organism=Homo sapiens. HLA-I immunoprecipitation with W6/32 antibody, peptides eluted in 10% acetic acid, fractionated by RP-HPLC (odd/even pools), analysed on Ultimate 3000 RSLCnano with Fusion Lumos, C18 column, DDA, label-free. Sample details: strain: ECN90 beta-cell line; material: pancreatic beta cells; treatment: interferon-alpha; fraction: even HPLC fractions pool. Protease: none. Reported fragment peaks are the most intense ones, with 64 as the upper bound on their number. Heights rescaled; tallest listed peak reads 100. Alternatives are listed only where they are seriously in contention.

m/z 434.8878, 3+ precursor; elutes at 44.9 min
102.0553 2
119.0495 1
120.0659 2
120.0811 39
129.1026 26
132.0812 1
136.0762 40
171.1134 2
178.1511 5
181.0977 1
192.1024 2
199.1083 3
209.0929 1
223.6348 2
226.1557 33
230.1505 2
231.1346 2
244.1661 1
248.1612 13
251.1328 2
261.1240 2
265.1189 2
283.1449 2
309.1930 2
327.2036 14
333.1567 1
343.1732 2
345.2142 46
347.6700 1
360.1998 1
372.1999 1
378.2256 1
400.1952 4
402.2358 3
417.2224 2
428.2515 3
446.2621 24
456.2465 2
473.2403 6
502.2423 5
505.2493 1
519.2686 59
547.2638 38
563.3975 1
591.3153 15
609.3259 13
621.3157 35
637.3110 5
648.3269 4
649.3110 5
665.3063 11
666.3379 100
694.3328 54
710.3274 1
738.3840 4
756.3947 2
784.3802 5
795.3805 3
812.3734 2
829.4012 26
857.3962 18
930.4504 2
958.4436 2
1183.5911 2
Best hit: GERGFFYTPKT (very strong, 99%)
Modifications: none
Theoretical neutral mass: 1301.6404 Da
Precursor mass error: +0.9 ppm
Explained intensity: 80%
Bonds covered: 8 of 10
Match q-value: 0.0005
Precursor neutral mass: 1301.642 Da
What each peak is: 666.3379 is a6+; 519.2686 is a5+; 694.3328 is b6+; 345.2142 is y3+; 136.0762 is imm. Y; 120.0811 is imm. F; 547.2638 is b5+; 226.1557 is int PK; 829.4012 is a7+; 446.2621 is y4+; 857.3962 is b7+; 591.3153 is y5-H2O+; 327.2036 is y3-H2O+; 248.1612 is y2+; 609.3259 is y5+; 738.3840 is y6-H2O+; 400.1952 is b4+; 199.1083 is int TP; 428.2515 is y4-H2O+; 958.4436 is b8+; 1183.5911 is b10+; 265.1189 is int YT; 171.1134 is int TP-CO; 120.0659 is y1+; 230.1505 is y2-H2O+; 343.1732 is b3+; 756.3947 is y6+; 231.1346 is y2-NH3+; 102.0553 is y1-H2O+; 223.6348 is y4++; 930.4504 is a8+; 347.6700 is b6++; 181.0977 is int TP-H2O; 372.1999 is a4+